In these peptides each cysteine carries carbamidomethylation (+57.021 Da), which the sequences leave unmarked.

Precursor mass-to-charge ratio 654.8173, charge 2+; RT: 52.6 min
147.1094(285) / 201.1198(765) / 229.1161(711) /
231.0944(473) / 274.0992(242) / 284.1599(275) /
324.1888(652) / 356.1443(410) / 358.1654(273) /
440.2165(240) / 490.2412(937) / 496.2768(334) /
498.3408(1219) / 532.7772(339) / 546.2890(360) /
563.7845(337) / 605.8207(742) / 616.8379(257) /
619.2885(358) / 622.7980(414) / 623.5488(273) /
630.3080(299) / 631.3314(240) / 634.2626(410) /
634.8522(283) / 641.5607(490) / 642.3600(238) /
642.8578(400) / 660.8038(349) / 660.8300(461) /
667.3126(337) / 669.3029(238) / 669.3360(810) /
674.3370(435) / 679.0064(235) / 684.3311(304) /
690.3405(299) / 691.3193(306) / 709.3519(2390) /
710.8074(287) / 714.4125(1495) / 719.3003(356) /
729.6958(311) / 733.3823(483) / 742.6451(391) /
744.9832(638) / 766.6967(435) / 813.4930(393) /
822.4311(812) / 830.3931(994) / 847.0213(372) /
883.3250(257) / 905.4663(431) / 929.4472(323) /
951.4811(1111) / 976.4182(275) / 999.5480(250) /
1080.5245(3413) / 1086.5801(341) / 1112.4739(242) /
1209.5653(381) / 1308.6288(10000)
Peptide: VEEEIYEELR, 0.99
Matched intensity: 46%
Species: Cuniculiplasma divulgatum
Precursor neutral mass: 1307.620 Da
Residues the ladder does not order: E7-R10
Peak annotations: {"y4": 546.2890, "y5": 709.3519, "y6": 822.4311, "y7": 951.4811, "y8": 1080.5245, "y9": 1209.5653, "b2": 229.1161, "b3": 358.1654, "precursor": 1308.6288}

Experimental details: The sample is from Cuniculiplasma divulgatum. The study asks how the acidophilic archaeon Cuniculiplasma divulgatum responds to a short cold shock. Triplicate exponential cultures grown at 37 °C were split; one half was placed at 0 °C for 3 h while the other half stayed at 37 °C, and intracellular proteomes were compared by label-free quantification. Conditions of this sample: strain: S5 (JCM 30642T); material: cells; medium: modified DSMZ medium 88. The peptides result from digestion with trypsin.